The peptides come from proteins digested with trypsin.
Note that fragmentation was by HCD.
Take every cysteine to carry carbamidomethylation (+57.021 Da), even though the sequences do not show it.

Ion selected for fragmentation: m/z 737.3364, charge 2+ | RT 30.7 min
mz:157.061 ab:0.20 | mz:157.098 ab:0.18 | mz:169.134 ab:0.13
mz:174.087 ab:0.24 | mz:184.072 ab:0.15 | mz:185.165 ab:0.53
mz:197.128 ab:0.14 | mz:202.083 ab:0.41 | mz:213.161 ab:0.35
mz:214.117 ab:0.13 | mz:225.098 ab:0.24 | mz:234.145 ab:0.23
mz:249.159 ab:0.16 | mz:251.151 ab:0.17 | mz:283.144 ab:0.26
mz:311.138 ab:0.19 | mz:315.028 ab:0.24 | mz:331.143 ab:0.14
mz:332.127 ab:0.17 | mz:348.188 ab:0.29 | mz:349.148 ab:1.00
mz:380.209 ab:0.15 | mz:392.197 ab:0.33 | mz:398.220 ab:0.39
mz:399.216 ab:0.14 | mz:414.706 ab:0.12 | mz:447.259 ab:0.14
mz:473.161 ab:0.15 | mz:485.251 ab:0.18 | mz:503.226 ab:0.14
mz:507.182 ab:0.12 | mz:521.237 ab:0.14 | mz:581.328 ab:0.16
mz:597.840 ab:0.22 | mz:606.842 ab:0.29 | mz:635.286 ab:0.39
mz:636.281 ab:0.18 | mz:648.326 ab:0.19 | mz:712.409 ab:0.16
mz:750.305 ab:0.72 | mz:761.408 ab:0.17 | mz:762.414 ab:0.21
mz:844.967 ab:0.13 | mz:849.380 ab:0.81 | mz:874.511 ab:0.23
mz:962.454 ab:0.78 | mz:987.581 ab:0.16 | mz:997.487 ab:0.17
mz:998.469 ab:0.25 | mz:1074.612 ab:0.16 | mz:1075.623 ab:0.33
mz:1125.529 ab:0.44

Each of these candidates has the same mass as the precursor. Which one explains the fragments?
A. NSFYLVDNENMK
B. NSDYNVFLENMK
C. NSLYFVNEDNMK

NSFYLVDNENMK, option A.

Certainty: 0.99
Peak identities: 174.087 [a2], 184.072 [b2-H2O], 185.165 [internal LV-CO], 202.083 [b2], 213.161 [internal LV], 283.144 [internal FY-CO], 311.138 [internal FY], 331.143 [b3-H2O], 332.127 [b3-NH3], 349.148 [b3], 392.197 [y3], 473.161 [internal DNEN], 503.226 [y4-H2O], 521.237 [y4], 635.286 [y5], 750.305 [y6], 849.380 [y7], 962.454 [y8], 1125.529 [y9]
Further peaks fit a co-eluting peptide: FLHSIIISNVNSK (2+, m/z 736.42): 234.145 [y2], 348.188 [y3], 398.220 [b3], 447.259 [y4], 485.251 [b4], 987.581 [y9], 1074.612 [y10]